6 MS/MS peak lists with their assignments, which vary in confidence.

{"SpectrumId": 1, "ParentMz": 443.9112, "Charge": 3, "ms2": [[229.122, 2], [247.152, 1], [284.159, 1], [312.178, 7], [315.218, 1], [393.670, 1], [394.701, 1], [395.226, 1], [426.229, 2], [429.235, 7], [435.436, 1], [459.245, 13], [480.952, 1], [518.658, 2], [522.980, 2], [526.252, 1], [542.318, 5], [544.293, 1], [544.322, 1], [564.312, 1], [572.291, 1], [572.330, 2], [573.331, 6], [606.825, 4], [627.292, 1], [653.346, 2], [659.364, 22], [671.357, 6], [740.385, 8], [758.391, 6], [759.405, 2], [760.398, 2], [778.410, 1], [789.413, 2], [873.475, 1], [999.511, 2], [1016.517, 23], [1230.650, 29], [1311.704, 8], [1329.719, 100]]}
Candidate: VK[+86.0368]DLESLFHR 60%
Precursor neutral mass: 1328.712 Da
Fragment ions: 312.178 [y2+] | 429.235 [b3+] | 459.245 [y3+] | 542.318 [b4+] | 572.291 [int(K[+86.0368]DLE)] | 572.330 [y4+] | 606.825 [y9-H2O++] | 653.346 [b5-H2O+] | 659.364 [y5+] | 671.357 [b5+] | 740.385 [b6-H2O+] | 758.391 [b6+] | 1016.517 [y8+] | 1230.650 [y9+] | 1329.719 [prec+]

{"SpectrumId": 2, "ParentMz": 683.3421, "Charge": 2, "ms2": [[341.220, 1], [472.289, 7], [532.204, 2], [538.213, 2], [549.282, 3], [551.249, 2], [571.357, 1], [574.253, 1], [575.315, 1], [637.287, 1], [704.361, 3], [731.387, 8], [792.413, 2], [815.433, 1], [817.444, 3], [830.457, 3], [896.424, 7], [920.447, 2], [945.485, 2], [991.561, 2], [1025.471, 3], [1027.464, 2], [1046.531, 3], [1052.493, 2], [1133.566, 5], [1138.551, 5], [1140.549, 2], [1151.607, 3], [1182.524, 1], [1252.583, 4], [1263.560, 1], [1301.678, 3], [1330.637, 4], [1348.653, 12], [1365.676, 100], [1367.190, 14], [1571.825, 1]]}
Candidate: LNLEK[+86.0368]MM[+15.9949]EQK 35%
Precursor neutral mass: 1364.670 Da
Fragment ions: 341.220 [b3+] | 551.249 [y4+] | 815.433 [b6+] | 896.424 [y6+] | 1025.471 [y7+] | 1138.551 [y8+] | 1252.583 [y9+] | 1365.676 [prec+]

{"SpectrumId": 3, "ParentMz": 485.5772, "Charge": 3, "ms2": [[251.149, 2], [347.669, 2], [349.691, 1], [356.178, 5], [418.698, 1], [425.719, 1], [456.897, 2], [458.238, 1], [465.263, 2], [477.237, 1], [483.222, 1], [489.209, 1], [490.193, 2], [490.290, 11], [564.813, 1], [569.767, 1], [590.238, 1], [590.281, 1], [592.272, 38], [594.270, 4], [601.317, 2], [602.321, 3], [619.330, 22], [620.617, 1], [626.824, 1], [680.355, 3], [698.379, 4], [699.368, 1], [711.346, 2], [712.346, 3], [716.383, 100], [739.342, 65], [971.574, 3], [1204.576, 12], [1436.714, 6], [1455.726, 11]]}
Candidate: LHPEDFPEK[+86.0368]EK 90%
Monoisotopic mass: 1453.7089 Da
From protein: NADH dehydrogenase [ubiquinone] 1 subunit C2 (Ndufc2, Q9CQ54)
Precursor neutral mass: 1453.710 Da
Fragment ions: 251.149 [b2+] | 349.691 [y5-H2O++] | 418.698 [b7++] | 483.222 [b8++] | 490.290 [y3+] | 590.281 [b9++] | 592.272 [b5+] | 594.270 [y9-NH3++] | 601.317 [y4-H2O+] | 619.330 [y4+] | 698.379 [y5-H2O+] | 711.346 [a6+] | 716.383 [y5+] | 739.342 [b6+] | 1204.576 [y9+]

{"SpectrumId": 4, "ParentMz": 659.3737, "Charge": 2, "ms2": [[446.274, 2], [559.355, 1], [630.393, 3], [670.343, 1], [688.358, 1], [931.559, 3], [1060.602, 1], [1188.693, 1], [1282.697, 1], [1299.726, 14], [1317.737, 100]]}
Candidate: EKETK[+72.0211]ALSLAR 40%
Precursor neutral mass: 1316.733 Da
Fragment ions: 446.274 [y4+] | 559.355 [y5+] | 630.393 [y6+] | 670.343 [b5-H2O+] | 688.358 [b5+] | 931.559 [y8+] | 1060.602 [y9+] | 1188.693 [y10+] | 1317.737 [prec+]

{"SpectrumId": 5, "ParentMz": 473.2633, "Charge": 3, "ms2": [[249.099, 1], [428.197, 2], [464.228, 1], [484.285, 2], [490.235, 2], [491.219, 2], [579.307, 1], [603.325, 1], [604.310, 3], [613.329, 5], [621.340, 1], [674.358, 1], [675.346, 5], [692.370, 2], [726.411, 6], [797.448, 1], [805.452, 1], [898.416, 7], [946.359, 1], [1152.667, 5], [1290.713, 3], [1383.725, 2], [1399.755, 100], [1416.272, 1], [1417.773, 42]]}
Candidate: QHIELALEK[+72.0211]HK 90%
Monoisotopic mass: 1416.7725 Da
From protein: MICOS complex subunit Mic60 (Immt, Q8CAQ8)
Precursor neutral mass: 1416.768 Da
Fragment ions: 249.099 [b2-NH3+] | 484.285 [y3+] | 490.235 [b4-H2O+] | 491.219 [b4-NH3+] | 603.325 [b5-H2O+] | 604.310 [b5-NH3+] | 613.329 [y4+] | 674.358 [b6-H2O+] | 675.346 [b6-NH3+] | 692.370 [b6+] | 726.411 [y5+] | 797.448 [y6+] | 805.452 [b7+] | 1152.667 [y9+] | 1417.773 [prec+]

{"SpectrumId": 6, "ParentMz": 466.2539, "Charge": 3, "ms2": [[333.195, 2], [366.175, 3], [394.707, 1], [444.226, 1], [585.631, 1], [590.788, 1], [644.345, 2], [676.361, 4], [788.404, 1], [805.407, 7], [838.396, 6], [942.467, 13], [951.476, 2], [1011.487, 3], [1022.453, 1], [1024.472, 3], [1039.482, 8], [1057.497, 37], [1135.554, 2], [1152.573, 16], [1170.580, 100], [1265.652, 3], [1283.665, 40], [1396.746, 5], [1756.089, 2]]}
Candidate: IILDHEK[+86.0368]EWK 90%
Monoisotopic mass: 1395.7398 Da
From protein: Arginine--tRNA ligase, cytoplasmic (Rars1, Q9D0I9)
Precursor neutral mass: 1395.740 Da
Fragment ions: 333.195 [y2+] | 366.175 [int(LDH)] | 444.226 [y3-H2O+] | 676.361 [y4+] | 805.407 [y5+] | 942.467 [y6+] | 1039.482 [y7-H2O+] | 1057.497 [y7+] | 1152.573 [y8-H2O+] | 1170.580 [y8+] | 1265.652 [y9-H2O+] | 1283.665 [y9+] | 1396.746 [prec+]

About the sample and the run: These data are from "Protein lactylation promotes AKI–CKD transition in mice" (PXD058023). Biological source: Mus musculus. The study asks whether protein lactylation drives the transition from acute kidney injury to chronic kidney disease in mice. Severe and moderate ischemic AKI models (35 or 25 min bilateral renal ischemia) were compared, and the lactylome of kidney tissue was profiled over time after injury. The protein sample was treated with trypsin for digestion. For these measurements the instrument was timsTOF Pro. The peak lists were processed by MaxQuant, which moves fragments of known charge to their 1+ m/z.